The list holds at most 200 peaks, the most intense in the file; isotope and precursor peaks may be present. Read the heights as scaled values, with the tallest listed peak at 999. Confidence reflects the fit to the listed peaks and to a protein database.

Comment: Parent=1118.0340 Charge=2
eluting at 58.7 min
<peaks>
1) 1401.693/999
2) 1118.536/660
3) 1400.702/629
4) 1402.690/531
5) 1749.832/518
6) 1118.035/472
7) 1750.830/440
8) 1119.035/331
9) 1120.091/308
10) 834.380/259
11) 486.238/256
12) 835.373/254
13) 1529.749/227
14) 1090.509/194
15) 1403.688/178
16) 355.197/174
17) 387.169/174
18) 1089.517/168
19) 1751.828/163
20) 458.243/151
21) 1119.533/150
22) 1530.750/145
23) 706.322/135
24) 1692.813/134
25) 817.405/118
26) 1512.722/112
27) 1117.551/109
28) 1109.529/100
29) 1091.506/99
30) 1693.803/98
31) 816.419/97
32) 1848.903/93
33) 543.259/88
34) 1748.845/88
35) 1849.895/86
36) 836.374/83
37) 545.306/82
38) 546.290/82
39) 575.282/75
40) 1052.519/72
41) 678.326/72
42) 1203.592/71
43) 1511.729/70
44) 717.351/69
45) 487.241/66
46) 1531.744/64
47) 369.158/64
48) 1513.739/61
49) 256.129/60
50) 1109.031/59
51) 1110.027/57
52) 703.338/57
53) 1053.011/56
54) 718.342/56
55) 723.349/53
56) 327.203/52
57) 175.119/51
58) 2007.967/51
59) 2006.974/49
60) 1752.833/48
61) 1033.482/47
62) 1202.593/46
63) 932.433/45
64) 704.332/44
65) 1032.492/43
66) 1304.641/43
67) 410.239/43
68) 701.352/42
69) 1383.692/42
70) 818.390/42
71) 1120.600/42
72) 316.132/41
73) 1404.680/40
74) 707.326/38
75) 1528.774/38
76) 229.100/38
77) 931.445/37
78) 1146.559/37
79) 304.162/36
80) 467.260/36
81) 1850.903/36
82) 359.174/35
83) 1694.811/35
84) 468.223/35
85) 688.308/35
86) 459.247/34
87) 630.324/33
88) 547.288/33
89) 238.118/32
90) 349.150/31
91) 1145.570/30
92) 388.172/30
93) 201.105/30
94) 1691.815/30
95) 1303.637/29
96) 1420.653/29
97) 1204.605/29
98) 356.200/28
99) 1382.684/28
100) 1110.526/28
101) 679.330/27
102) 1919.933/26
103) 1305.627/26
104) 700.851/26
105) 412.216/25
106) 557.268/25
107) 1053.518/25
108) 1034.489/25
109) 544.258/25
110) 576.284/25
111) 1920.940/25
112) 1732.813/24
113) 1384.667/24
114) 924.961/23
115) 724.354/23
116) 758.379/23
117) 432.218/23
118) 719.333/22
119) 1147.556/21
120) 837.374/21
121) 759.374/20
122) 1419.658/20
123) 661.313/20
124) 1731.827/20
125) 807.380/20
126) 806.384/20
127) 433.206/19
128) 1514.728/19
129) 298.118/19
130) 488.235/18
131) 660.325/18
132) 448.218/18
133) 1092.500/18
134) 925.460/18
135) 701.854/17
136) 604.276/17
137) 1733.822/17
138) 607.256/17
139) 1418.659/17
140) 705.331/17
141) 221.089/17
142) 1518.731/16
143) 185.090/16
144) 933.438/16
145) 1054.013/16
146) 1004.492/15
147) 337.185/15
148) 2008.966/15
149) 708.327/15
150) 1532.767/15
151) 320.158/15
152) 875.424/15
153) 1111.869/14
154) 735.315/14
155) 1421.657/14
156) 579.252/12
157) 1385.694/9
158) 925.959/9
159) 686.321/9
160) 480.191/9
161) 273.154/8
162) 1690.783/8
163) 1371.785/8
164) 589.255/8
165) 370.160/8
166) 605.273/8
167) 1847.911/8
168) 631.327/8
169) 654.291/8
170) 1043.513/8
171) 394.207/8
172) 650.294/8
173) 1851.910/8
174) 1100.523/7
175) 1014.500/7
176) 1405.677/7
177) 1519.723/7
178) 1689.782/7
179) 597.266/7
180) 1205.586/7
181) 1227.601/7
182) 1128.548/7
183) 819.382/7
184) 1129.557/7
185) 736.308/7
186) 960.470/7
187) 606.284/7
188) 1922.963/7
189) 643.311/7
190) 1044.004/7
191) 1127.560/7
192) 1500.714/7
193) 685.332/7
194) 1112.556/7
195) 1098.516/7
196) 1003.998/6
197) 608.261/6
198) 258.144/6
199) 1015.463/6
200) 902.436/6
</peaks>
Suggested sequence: MPSAVGYQPTLGTDVGDLQ(+0.98)ER
Certainty: 0.95
Lower-ranked matches: -
Modified residues: deamidation on Q19; Calculated monoisotopic mass: 2234.0525 Da; Bond coverage: 20 of 20; From protein: ATP synthase subunit beta (atpD, P26527); Protein positions: 282-302; Precursor neutral mass: 2234.053 Da
Identified fragments: 175.119 [y1] | 201.105 [a2] | 229.100 [b2] | 238.118 [internal PSA-H2O] | 256.129 [internal PSA] | 258.144 [internal SAV] | 298.118 [b3-H2O] | 304.162 [y2] | 316.132 [b3] | 349.150 [internal GYQ] | 355.197 [internal PSAV] | 356.200 [internal PSAV iso1] | 359.174 [a4] | 369.158 [b4-H2O] | 370.160 [b4-H2O iso1] | 387.169 [b4] | 388.172 [b4 iso1] | 433.206 [y3] | 448.218 [internal VGYQ] | 458.243 [a5] | 459.247 [a5 iso1] | 468.223 [b5-H2O] | 486.238 [b5] | 487.241 [b5 iso1] | 543.259 [b6] | 544.258 [b6 iso1] | 546.290 [y4] | 575.282 [internal PSAVGY] | 576.284 [internal PSAVGY iso1] | 643.311 [y5-H2O] | 661.313 [y5] | 678.326 [a7] | 679.330 [a7 iso1] | 688.308 [b7-H2O] | 701.352 [y13++] | 701.854 [y13++ iso1] | 706.322 [b7] | 707.326 [b7 iso1] | 708.327 [b7 iso2] | 718.342 [y6] | 806.384 [a8] | 807.380 [a8 iso1] | 817.405 [y7] | 834.380 [b8] | 875.424 [y16++] | 924.961 [y17++] | 925.460 [y17++ iso1] | 925.959 [y17++ iso2] | 931.445 [b9] | 932.433 [y8] | 933.438 [y8 iso1] | 960.470 [y18++] | 1003.998 [y19++] | 1004.492 [a10] | 1015.463 [b10-NH3] | 1032.492 [b10] | 1033.482 [y9] | 1034.489 [y9 iso1] | 1043.513 [y20-H2O++] | 1052.519 [y20++] | 1090.509 [y10] | 1091.506 [y10 iso1] | 1092.500 [y10 iso2] | 1109.031 [precursor-H2O++] | 1109.529 [precursor-NH3++] | 1110.027 [precursor-NH3++ iso1] | 1110.526 [precursor-NH3++ iso2] | 1118.035 [precursor++] | 1118.536 [precursor++ iso1] | 1119.035 [precursor++ iso2] | 1119.533 [precursor++ iso3] | 1127.560 [b11-H2O] | 1128.548 [b11-NH3] | 1129.557 [b11-NH3 iso1] | 1145.570 [b11] | 1202.593 [b12] | 1203.592 [y11] | 1204.605 [y11 iso1] | 1303.637 [b13] | 1304.641 [y12] | 1383.692 [y13-H2O] | 1384.667 [y13-NH3] | 1401.693 [y13] | 1402.690 [y13 iso1] | 1403.688 [y13 iso2] | 1404.680 [y13 iso3] | 1418.659 [b14] | 1419.658 [b14 iso1] | 1420.653 [b14 iso2] | 1421.657 [b14 iso3] | 1500.714 [b15-NH3] | 1511.729 [y14-H2O] | 1512.722 [y14-NH3] | 1529.749 [y14] | 1530.750 [y14 iso1] | 1531.744 [y14 iso2] | 1689.782 [b17] | 1690.783 [b17 iso1] | 1692.813 [y15] | 1693.803 [y15 iso1] | 1694.811 [y15 iso2] | 1731.827 [y16-H2O] | 1732.813 [y16-NH3] | 1733.822 [y16-NH3 iso1] | 1749.832 [y16] | 1750.830 [y16 iso1] | 1751.828 [y16 iso2] | 1752.833 [y16 iso3] | 1848.903 [y17] | 1849.895 [y17 iso1] | 1850.903 [y17 iso2] | 1851.910 [y17 iso3] | 1919.933 [y18] | 1920.940 [y18 iso1] | 2006.974 [y19] | 2007.967 [y19 iso1] | 2008.966 [y19 iso2]

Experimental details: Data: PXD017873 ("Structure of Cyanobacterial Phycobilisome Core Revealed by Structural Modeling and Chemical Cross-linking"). Origin (species): Synechocystis sp. PCC 6803 substr. GT-S. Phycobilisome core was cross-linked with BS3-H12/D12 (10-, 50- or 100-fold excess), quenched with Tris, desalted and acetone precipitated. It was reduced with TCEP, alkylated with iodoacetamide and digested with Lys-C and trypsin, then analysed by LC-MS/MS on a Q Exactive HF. The sample: treatment: BS3 chemical cross-linking. Digest: trypsin. Instrument of acquisition: Q Exactive HF.